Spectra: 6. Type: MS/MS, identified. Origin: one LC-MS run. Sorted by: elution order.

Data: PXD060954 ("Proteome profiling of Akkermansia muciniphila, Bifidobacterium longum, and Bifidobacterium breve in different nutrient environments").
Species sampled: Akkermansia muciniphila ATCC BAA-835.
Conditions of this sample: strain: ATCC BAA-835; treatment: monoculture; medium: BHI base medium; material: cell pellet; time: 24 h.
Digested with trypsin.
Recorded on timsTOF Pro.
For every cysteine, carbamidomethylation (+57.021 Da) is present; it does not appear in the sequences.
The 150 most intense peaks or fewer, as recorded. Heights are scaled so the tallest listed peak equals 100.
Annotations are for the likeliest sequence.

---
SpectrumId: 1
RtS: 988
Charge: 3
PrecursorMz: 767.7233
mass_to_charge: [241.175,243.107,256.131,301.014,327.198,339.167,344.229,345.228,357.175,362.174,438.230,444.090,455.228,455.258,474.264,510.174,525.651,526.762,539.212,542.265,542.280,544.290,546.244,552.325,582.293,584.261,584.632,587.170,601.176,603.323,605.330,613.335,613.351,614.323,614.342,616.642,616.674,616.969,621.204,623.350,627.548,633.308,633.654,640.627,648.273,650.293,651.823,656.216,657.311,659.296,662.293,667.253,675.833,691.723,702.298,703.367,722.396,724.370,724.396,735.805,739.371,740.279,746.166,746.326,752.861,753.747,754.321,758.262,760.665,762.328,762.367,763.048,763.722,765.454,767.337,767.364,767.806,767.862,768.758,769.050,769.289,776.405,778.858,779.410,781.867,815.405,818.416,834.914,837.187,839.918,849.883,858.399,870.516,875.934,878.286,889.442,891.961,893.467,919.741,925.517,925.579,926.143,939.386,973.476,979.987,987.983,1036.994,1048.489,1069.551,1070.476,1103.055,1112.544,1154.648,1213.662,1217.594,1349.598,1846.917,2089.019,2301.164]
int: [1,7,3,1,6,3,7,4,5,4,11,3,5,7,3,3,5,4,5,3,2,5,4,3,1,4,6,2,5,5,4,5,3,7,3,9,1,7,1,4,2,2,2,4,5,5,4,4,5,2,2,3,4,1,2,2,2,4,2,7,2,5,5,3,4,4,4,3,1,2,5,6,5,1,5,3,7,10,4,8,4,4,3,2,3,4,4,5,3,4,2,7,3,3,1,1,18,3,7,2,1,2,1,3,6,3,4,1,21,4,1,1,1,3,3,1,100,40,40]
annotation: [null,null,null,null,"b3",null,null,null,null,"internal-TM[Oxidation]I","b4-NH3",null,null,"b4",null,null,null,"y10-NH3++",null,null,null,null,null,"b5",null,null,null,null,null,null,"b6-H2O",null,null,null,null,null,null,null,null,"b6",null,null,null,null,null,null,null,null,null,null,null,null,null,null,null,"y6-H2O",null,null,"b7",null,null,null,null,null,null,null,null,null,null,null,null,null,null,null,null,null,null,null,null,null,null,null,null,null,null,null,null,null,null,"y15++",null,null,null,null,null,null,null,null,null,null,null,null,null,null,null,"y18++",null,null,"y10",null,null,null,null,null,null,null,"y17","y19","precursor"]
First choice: VLNQPATTM[Oxidation]IFPGHGPYTNVK
Reliability: fairly high
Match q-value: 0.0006; Measured neutral mass: 2300.148 Da

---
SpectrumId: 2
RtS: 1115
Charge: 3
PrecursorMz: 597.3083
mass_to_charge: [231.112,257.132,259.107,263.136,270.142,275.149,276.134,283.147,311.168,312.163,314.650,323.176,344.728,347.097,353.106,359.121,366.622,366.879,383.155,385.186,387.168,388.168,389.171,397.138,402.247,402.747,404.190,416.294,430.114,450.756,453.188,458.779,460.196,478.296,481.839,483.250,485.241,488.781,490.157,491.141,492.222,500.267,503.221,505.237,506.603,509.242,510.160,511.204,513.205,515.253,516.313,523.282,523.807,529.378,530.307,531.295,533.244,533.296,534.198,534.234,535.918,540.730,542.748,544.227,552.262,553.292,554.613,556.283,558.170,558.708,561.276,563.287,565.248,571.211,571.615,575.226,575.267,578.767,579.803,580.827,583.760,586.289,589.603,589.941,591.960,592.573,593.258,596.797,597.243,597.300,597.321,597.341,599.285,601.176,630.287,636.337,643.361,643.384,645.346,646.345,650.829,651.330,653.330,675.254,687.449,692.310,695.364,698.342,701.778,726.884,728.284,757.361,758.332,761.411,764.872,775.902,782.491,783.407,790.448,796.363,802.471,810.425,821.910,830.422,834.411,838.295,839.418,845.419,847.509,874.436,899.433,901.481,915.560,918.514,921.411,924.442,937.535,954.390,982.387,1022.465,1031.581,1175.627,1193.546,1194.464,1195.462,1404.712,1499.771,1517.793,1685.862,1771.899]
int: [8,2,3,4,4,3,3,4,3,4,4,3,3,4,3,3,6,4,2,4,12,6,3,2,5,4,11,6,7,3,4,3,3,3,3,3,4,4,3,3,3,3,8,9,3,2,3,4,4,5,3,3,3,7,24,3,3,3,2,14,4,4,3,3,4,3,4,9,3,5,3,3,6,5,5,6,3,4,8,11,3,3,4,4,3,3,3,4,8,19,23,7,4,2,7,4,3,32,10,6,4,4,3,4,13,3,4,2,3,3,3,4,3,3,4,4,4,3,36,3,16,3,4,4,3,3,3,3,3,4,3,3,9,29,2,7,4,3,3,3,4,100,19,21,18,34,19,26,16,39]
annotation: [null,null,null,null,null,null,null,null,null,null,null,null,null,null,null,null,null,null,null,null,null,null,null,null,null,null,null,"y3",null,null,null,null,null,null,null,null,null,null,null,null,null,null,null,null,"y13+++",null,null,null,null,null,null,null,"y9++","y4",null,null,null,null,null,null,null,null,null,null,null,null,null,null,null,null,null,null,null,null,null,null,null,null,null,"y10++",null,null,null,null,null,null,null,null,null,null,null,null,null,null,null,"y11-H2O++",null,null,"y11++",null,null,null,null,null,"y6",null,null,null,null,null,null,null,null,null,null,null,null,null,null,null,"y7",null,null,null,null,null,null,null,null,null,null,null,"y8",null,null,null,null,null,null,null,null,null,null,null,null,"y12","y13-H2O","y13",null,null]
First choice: NGTLDENMLDSAILKR
Reliability: high
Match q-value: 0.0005; Measured neutral mass: 1788.903 Da

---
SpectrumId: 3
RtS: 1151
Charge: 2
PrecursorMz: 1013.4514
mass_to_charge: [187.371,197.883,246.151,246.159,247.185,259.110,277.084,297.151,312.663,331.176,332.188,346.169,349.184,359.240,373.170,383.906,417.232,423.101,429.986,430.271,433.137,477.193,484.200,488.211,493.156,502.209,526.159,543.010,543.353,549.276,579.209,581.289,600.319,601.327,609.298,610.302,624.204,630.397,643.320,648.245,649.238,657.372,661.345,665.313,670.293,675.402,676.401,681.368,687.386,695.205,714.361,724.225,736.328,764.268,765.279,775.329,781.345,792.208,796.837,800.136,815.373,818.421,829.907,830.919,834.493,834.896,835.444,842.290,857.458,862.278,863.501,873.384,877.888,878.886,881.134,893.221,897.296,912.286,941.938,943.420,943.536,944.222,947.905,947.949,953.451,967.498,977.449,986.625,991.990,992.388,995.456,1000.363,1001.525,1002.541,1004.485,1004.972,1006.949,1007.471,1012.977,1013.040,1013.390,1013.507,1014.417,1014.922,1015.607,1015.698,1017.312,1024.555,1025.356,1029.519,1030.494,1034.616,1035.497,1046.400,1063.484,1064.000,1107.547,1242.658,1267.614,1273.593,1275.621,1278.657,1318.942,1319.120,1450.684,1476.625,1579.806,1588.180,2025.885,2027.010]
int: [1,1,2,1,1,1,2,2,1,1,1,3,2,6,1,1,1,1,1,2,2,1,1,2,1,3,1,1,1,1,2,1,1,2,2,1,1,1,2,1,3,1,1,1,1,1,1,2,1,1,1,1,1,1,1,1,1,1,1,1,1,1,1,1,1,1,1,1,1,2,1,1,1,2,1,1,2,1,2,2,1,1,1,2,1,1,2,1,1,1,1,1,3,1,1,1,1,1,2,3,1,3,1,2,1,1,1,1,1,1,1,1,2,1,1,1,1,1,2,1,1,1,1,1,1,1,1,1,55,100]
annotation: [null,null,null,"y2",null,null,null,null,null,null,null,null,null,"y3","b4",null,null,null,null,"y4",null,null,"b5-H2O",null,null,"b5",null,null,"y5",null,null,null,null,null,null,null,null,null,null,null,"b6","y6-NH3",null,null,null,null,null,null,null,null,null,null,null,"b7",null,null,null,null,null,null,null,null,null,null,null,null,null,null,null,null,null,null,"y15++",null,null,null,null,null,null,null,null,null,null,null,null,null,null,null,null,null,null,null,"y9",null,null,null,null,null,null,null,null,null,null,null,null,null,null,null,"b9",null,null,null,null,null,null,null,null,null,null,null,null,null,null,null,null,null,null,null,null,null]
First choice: AAETEM[Oxidation]DCTPETMLALAR
Reliability: fairly high
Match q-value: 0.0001; Measured neutral mass: 2024.888 Da

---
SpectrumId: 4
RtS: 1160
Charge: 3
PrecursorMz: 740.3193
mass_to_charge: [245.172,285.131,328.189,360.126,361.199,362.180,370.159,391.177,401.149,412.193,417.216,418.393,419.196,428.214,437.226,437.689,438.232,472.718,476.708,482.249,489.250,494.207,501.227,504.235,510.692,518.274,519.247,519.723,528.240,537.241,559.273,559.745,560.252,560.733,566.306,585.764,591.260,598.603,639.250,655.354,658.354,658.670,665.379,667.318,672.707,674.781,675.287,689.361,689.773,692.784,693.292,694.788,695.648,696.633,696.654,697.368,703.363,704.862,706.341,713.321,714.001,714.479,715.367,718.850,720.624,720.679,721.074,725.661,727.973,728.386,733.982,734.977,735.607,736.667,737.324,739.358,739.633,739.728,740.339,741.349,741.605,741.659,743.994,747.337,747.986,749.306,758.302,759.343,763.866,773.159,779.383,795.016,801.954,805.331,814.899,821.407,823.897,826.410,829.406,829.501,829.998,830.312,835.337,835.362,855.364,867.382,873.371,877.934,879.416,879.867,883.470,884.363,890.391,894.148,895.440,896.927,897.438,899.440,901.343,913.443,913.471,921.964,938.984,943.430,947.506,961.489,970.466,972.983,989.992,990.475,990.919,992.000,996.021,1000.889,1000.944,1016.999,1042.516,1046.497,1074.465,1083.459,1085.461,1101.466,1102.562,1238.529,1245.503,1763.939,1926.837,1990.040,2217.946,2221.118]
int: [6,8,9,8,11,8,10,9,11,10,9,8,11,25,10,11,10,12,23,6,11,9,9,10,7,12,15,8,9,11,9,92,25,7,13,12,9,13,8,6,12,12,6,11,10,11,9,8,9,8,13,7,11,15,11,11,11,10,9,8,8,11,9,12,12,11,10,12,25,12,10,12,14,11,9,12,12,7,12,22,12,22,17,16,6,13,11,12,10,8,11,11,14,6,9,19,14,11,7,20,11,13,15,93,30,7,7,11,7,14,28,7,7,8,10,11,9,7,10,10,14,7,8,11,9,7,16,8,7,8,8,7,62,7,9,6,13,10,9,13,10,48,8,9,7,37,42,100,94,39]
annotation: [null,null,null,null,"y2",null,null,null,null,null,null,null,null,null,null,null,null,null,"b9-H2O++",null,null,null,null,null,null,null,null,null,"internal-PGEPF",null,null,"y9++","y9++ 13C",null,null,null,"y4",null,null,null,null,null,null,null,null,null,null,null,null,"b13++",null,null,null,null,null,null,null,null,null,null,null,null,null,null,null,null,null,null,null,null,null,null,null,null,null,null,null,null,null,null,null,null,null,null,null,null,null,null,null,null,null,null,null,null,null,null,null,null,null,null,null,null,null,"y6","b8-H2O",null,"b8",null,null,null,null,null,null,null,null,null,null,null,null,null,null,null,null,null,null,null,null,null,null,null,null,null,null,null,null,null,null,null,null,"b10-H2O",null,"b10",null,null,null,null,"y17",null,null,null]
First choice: EYGISDHAPMPGEPFDDWR
Reliability: fairly high
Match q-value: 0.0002; Measured neutral mass: 2217.936 Da

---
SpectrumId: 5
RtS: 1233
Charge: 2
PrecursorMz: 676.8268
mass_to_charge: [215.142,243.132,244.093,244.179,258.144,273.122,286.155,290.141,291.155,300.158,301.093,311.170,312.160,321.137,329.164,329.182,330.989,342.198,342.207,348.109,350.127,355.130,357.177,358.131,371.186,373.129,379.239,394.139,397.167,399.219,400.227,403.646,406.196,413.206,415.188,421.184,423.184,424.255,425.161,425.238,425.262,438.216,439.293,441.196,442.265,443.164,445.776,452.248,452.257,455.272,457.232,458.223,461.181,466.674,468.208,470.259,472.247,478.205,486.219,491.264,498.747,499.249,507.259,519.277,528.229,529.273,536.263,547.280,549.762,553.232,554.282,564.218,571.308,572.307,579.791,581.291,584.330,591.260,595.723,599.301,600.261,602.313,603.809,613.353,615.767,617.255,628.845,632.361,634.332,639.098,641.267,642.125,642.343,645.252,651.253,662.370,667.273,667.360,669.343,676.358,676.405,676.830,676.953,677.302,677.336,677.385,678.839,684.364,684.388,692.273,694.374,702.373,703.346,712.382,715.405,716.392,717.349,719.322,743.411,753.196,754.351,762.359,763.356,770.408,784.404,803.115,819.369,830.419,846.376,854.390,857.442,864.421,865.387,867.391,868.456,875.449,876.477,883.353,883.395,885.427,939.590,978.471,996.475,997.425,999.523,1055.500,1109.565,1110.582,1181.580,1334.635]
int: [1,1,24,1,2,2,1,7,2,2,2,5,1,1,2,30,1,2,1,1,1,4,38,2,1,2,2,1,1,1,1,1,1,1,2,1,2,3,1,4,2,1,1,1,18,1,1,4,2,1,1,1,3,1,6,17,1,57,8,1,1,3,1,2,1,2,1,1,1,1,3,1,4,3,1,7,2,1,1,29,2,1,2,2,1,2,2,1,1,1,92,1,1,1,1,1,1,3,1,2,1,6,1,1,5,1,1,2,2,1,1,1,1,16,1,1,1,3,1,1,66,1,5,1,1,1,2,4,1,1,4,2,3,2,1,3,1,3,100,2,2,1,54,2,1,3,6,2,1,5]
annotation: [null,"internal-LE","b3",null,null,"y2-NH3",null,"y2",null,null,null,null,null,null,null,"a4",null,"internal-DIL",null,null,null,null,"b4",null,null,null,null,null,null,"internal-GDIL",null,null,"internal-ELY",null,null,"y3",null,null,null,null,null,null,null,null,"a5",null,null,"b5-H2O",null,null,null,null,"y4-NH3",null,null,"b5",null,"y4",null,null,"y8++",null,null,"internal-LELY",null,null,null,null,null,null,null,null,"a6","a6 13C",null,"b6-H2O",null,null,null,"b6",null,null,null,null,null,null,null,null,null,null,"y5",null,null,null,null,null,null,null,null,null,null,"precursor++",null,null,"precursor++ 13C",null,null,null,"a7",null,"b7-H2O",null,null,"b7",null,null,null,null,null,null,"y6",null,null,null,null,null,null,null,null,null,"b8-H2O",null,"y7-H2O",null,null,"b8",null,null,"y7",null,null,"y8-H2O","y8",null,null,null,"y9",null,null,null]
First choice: AGDILELYGMDR
Reliability: high
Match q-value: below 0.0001; Measured neutral mass: 1351.639 Da

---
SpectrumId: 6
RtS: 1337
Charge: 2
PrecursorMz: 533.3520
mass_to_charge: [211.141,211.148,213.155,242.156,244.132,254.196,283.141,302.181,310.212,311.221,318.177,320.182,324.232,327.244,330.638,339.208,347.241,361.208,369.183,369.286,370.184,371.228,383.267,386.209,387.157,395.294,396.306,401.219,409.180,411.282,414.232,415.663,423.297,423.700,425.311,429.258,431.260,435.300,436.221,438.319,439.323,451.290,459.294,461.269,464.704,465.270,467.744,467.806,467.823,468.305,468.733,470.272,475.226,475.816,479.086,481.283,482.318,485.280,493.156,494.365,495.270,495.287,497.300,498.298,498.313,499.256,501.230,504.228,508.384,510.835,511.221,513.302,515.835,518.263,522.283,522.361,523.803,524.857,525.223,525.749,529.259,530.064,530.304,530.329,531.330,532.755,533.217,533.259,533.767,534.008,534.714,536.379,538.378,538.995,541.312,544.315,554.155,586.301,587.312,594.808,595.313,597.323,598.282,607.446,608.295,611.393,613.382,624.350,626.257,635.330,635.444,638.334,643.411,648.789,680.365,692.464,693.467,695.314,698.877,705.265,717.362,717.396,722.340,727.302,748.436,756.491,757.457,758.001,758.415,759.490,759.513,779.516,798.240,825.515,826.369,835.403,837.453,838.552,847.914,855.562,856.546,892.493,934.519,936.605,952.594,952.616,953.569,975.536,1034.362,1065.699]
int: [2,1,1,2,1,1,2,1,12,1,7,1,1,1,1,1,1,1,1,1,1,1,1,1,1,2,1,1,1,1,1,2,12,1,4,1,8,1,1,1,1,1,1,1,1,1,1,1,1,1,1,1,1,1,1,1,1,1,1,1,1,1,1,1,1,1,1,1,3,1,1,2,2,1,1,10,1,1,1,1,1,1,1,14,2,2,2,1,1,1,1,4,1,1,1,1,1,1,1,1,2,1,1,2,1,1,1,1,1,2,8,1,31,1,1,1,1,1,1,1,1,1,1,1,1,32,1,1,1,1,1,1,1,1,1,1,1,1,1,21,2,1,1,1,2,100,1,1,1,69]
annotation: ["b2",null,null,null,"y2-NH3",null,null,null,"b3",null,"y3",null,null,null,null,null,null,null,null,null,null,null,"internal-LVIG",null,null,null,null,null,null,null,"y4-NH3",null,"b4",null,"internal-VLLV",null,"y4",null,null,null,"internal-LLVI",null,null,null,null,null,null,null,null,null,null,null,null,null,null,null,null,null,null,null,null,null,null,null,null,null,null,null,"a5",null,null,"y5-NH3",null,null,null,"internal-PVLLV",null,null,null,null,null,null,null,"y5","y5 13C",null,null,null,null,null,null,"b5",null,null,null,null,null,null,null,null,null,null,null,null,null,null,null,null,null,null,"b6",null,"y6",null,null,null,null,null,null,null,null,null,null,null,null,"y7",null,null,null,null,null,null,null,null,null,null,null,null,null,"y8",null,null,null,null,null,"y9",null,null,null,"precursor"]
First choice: LPVLLVIGNK
Reliability: high
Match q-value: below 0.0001; Measured neutral mass: 1064.689 Da